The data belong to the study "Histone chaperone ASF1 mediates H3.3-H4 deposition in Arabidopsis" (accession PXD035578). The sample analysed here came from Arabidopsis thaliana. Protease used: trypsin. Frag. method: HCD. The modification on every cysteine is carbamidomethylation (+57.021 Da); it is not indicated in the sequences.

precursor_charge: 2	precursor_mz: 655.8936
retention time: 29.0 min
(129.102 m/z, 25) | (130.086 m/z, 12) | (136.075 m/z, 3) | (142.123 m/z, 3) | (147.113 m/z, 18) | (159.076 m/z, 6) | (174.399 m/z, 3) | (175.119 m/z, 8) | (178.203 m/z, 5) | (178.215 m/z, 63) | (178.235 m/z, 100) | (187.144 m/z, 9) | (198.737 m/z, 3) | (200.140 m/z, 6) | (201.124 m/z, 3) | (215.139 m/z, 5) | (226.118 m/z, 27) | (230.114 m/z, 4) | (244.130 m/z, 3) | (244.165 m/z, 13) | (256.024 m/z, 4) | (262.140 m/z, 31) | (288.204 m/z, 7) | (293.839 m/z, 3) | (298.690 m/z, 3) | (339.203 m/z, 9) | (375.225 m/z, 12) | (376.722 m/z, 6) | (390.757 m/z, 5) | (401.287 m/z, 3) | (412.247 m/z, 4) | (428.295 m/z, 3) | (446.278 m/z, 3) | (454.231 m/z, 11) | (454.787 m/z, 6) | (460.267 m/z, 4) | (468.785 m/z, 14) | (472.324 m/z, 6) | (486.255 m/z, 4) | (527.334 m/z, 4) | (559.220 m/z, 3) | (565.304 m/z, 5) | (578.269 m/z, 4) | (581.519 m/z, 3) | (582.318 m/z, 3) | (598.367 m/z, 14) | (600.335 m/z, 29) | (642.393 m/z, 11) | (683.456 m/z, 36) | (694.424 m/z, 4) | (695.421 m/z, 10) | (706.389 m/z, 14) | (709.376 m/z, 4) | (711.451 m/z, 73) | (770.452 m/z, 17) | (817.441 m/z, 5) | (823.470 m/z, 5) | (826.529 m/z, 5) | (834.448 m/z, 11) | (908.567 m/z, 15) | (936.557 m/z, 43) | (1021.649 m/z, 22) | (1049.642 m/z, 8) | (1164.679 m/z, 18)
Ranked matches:
  KRIEAIPQIDK, probability 99%
Elemental formula: C58H103N17O17; Theoretical neutral mass: 1309.7718 Da; Matched intensity: 50%; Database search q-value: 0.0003; Protein: Glutathione S-transferase class-mu 26 kDa isozyme (P08515); Taxon: Schistosoma japonicum; Order not fixed by the main ion series: K1-E4, P7-Q8
Ions assigned: 129.102 is y1-H2O, 130.086 is y1-NH3, 147.113 is y1, 244.130 is y2-H2O, 262.140 is y2, 339.203 is internal-IPQ, 375.225 is y3, 454.231 is internal-PQID, 460.267 is b8-NH3^2+, 468.785 is b8^2+, 486.255 is y4-NH3, 527.334 is b4, 582.318 is y5-H2O, 598.367 is b5, 600.335 is y5, 683.456 is a6, 694.424 is b6-NH3, 711.451 is b6, 908.567 is a8, 936.557 is b8, 1021.649 is a9, 1049.642 is b9, 1164.679 is b10